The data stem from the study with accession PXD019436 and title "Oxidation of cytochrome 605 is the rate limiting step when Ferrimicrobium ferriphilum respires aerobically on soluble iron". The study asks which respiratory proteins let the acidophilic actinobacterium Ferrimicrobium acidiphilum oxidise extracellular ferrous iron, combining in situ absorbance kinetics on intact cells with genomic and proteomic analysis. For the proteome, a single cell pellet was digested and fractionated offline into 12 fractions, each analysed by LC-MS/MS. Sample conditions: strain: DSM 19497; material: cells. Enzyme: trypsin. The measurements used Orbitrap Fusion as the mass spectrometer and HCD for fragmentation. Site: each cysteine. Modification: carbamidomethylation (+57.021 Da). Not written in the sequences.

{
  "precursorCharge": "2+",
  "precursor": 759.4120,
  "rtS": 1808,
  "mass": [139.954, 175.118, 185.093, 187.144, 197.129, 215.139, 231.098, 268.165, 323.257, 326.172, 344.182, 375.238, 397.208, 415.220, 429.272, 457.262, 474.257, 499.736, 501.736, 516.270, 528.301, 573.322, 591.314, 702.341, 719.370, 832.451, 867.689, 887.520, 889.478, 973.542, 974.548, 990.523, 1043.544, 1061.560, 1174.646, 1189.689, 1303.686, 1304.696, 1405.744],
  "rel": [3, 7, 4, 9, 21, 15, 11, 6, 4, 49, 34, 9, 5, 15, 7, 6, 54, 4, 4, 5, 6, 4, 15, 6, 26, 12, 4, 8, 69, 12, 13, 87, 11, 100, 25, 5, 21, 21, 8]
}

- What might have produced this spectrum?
  ITEIATGLQTDSLR - high, 99%

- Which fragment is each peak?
  175.118 [y1] | 375.238 [y3] | 591.314 [y5] | 719.370 [y6] | 832.451 [y7] | 889.478 [y8] | 990.523 [y9] | 1061.560 [y10] | 1174.646 [y11] | 1303.686 [y12] | 215.139 [b2] | 344.182 [b3] | 457.262 [b4] | 528.301 [b5] | 702.341 [y6-17] | 1043.544 [y10-18] | 197.129 [b2-18] | 326.172 [b3-18] | 187.144 [a2] | 429.272 [a4] | 231.098 [internal TE] | 415.220 [internal TEIA] | 1304.696 [y12 13C]

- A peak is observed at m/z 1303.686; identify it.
  The peak at m/z 1303.686 is assigned to y12, which represents the last 12 residues (EIATGLQTDSLR), charge 1+.

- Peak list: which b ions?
  b2, b3, b4 and b5.

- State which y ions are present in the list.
  y1, y3, y5, y6, y7, y8, y9, y10, y11 and y12.

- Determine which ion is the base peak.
  The identity of the m/z 1061.560 peak is y10: the last 10 residues (ATGLQTDSLR), charge 1+.